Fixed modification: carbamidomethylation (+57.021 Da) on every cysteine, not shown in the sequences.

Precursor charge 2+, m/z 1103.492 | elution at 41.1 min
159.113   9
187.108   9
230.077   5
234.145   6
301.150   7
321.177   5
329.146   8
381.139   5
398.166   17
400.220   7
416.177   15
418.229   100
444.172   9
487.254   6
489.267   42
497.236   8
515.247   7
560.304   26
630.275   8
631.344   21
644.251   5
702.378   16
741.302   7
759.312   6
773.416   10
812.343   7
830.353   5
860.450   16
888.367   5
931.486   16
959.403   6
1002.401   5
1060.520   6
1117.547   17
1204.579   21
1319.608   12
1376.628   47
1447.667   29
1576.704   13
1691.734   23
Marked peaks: a2 159.113 | b2 187.108 | internal GGD 230.077 | y2 234.145 | b4 301.150 | y3 321.177 | internal VGGD 329.146 | b5-H2O 398.166 | y4-H2O 400.220 | b5 416.177 | y4 418.229 | a6 487.254 | y5 489.267 | b6-H2O 497.236 | b6 515.247 | y6 560.304 | b7 630.275 | y7 631.344 | y8 702.378 | b8-H2O 741.302 | b8 759.312 | y9 773.416 | b9-H2O 812.343 | b9 830.353 | y10 860.450 | y11 931.486 | b11 1002.401 | y12 1060.520 | y13 1117.547 | y14 1204.579 | y15 1319.608 | y16 1376.628 | y17 1447.667 | y18 1576.704 | y19 1691.734
Best candidate: SVGGDVDEAGDSGEASAAAAAPSSK (confidence 99%)
Monoisotopic mass: 2204.9669 Da
Explained intensity: 95%
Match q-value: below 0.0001
Species: Ectocarpus siliculosus
Neutral mass: 2204.969 Da

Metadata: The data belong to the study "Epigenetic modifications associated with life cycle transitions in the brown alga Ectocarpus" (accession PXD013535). Sample origin: Ectocarpus siliculosus. Enzyme: trypsin. The fragmentation method was HCD, and the measurements were made on Q Exactive HF-X.